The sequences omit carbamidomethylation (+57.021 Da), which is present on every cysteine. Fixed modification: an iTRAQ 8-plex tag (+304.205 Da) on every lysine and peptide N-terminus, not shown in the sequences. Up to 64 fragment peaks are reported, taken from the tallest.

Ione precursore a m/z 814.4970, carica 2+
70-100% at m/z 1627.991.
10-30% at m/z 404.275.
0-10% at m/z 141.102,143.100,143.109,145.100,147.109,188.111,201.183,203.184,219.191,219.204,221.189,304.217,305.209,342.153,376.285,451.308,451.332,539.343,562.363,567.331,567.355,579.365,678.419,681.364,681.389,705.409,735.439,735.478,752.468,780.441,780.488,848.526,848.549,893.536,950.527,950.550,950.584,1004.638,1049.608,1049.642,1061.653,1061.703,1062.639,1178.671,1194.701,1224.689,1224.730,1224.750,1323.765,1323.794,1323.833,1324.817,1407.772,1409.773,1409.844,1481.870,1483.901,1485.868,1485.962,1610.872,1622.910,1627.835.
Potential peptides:
1. VYGGVIGVQK, confident
Elemental formula: C61[13C]14H126N18[15N]2O19
Bonds covered: 8 of 9
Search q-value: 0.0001
Observed mass: 1626.979 Da
Peak annotations: {"735.478": "y4", "848.549": "y5", "1004.638": "y7", "1061.653": "y8", "1224.730": "y9", "404.275": "b1", "567.355": "b2", "681.389": "b4", "780.441": "b5", "893.536": "b6", "950.550": "b7", "1049.642": "b8", "376.285": "a1", "539.343": "a2", "1627.991": "precursor", "305.209": "cleaved tag"}

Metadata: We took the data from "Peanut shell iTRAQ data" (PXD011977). The sample derives from Arachis hypogaea. Experimental condition: run type: fraction series; material: shell; extract: high-pH reversed-phase peptide fraction; itraq channels: mixed treatment conditions. The digestion used trypsin. Measurements were performed with TripleTOF 5600 as the instrument.